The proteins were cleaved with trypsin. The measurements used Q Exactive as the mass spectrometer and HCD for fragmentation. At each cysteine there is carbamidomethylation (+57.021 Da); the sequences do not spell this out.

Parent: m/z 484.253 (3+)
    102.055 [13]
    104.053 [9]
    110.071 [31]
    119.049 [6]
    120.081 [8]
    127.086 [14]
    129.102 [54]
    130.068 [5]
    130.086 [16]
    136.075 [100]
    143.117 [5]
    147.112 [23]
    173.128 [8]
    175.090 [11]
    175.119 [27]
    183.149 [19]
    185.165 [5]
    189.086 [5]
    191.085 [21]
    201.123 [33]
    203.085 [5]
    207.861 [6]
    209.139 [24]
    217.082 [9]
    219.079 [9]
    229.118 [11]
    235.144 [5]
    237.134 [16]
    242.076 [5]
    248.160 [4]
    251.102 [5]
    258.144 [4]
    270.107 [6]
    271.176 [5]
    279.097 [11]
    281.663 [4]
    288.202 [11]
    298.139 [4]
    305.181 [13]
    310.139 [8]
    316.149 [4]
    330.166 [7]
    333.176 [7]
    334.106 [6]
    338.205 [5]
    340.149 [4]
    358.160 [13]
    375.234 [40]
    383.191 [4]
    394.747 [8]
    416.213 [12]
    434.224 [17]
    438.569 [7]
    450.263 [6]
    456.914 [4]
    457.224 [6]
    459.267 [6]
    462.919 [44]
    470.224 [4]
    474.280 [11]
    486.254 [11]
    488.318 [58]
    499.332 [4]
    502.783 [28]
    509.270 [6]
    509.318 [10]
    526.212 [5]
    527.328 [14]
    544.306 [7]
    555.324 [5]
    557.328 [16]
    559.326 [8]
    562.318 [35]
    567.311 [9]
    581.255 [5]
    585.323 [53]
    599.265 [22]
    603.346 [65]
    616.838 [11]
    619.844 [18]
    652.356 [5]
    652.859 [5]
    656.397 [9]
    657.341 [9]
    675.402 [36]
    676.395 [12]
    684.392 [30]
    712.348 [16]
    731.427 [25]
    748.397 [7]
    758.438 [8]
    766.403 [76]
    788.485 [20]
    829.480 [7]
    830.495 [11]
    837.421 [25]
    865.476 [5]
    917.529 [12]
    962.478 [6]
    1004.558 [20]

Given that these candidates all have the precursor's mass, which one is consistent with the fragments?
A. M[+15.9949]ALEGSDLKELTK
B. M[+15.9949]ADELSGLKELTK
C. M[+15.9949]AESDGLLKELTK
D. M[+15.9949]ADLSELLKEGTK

D
The counts of b and y ions that match are 5 for A, 9 for B, 5 for C and 20 for D.

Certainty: 0.99
Fragment annotation: [(102.055, "immonium E"), (104.053, "immonium M"), (129.102, "y1-H2O"), (130.086, "y1-NH3"), (147.112, "y1"), (191.085, "a2"), (219.079, "b2"), (248.160, "y2"), (270.107, "b3-CH4SO"), (281.663, "y5^2+"), (298.139, "internal DLS-H2O"), (305.181, "y3"), (316.149, "internal DLS"), (330.166, "internal LSE"), (334.106, "b3"), (338.205, "y6^2+"), (383.191, "b4-CH4SO"), (394.747, "y7^2+"), (416.213, "y4-H2O"), (434.224, "y4"), (450.263, "y8-H2O^2+"), (459.267, "y8^2+"), (462.919, "precursor-CH4SO^3+"), (470.224, "b5-CH4SO"), (502.783, "y9^2+"), (509.270, "b9^2+"), (544.306, "y5-H2O"), (559.326, "y10^2+"), (562.318, "y5"), (599.265, "b6-CH4SO"), (616.838, "y11^2+"), (652.356, "y12^2+"), (652.859, "y12^2+ iso1"), (675.402, "y6"), (712.348, "b7-CH4SO"), (788.485, "y7"), (917.529, "y8"), (1004.558, "y9")]